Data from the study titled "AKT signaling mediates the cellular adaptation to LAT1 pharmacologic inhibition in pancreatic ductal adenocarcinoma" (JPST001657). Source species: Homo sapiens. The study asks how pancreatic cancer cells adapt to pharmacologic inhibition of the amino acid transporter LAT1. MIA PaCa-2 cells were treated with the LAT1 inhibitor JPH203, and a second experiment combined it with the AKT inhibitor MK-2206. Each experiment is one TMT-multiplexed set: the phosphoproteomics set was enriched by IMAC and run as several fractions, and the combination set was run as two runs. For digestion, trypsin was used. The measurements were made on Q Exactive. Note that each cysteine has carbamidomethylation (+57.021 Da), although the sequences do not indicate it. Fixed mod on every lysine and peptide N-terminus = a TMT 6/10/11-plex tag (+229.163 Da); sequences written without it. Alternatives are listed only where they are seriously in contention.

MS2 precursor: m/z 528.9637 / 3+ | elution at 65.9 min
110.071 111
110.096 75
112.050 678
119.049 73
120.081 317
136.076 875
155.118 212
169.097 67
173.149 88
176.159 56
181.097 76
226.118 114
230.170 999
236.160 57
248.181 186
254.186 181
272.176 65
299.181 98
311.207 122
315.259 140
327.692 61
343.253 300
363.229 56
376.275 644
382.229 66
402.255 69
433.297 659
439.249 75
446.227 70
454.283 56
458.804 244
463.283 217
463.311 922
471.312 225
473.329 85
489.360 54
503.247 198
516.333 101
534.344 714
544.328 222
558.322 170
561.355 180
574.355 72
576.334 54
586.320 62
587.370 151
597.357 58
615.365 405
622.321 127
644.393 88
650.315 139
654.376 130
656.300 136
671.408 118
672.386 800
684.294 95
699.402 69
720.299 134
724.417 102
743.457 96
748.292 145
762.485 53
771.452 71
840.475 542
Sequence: LQGSGVS[Phospho]LASK (99%)
PTMs: phosphorylation on S7 | Formula: C60[13C]8H120N15[15N]2O23P | Precursor error: +0.2 ppm | Bonds covered: 8 of 10 | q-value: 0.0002 | Protein match: Neuroblast differentiation-associated protein AHNAK (AHNAK, Q09666) | Organism: Homo sapiens | Precursor neutral mass: 1583.869 Da | Order not fixed by the main ion series: G3-S4, S7-L8
Assignments:
110.071 111 none
110.096 75 none
112.050 678 none
119.049 73 none
120.081 317 none
136.076 875 none
155.118 212 none
169.097 67 none
173.149 88 none
176.159 56 none
181.097 76 none
226.118 114 none
230.170 999 cleaved tag
236.160 57 none
248.181 186 none
254.186 181 none
272.176 65 none
299.181 98 none
311.207 122 none
315.259 140 a1
327.692 61 none
343.253 300 b1
363.229 56 none
376.275 644 y1
382.229 66 none
402.255 69 none
433.297 659 none
439.249 75 none
446.227 70 none
454.283 56 b2-NH3
458.804 244 none
463.283 217 none
463.311 922 y2
471.312 225 b2
473.329 85 none
489.360 54 none
503.247 198 none
516.333 101 y3-H2O
534.344 714 y3
544.328 222 none
558.322 170 none
561.355 180 none
574.355 72 none
576.334 54 none
586.320 62 none
587.370 151 a4
597.357 58 b4-H2O
615.365 405 b4
622.321 127 none
644.393 88 a5
650.315 139 none
654.376 130 b5-H2O
656.300 136 none
671.408 118 none
672.386 800 b5
684.294 95 none
699.402 69 none
720.299 134 none
724.417 102 none
743.457 96 a6
748.292 145 none
762.485 53 none
771.452 71 b6
840.475 542 b7-H3PO4